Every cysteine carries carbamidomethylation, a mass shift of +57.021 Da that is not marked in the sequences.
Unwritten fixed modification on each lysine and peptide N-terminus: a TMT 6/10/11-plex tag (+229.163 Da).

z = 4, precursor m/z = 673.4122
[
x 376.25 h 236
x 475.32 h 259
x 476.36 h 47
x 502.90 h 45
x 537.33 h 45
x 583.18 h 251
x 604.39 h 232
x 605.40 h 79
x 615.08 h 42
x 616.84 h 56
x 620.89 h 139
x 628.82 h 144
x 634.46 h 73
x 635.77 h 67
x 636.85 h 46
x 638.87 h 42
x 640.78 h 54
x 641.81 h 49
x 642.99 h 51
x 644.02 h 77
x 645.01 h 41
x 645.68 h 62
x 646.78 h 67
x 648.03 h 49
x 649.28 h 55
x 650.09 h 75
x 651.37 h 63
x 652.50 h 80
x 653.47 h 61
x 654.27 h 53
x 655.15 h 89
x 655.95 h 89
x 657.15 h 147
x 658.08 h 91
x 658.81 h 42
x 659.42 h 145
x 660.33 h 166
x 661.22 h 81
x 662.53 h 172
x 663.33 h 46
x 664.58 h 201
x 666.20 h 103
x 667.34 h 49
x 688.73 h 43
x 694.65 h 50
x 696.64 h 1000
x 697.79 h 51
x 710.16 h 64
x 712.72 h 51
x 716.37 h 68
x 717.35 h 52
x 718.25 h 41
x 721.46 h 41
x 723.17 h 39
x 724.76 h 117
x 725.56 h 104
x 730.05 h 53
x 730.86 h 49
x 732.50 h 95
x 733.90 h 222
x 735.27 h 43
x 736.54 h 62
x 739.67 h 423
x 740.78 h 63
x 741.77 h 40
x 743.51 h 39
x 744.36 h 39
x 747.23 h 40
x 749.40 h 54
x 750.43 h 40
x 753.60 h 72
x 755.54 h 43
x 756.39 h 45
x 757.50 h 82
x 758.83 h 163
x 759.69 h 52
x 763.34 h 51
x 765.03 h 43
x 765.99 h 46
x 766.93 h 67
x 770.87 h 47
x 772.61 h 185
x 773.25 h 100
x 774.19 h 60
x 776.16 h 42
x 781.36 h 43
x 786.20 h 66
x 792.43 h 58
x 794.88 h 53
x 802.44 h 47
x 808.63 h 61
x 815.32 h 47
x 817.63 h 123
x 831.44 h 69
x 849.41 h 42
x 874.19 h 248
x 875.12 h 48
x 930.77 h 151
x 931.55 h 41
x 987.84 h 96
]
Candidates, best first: {"TVLNSFLSKGQILNLEVK": "99%"}
Mods: only the fixed ones | Chemical formula: C115[13C]12H215N26[15N]3O33 | Monoisotopic mass: 2689.6351 Da | Mass error: -5.7 ppm | Bond coverage: 7 of 17 | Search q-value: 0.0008 | Measured neutral mass: 2689.620 Da | Order taken from the database: T1-Q11
Peak annotations: y1 (376.25), y2 (475.32), y2 isotope (476.36), y3 (604.39), y3 isotope (605.40), b11(2+) (817.63), y5 (831.44), b12(2+) (874.19), b13(2+) (930.77), b14(2+) (987.84)

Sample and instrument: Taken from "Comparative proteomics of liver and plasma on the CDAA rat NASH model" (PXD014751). Organism(s): Rattus norvegicus. Protease: trypsin. How were the spectra acquired? On Orbitrap Fusion Lumos, using CID. The fragment scans are low resolution (about ±0.5 m/z).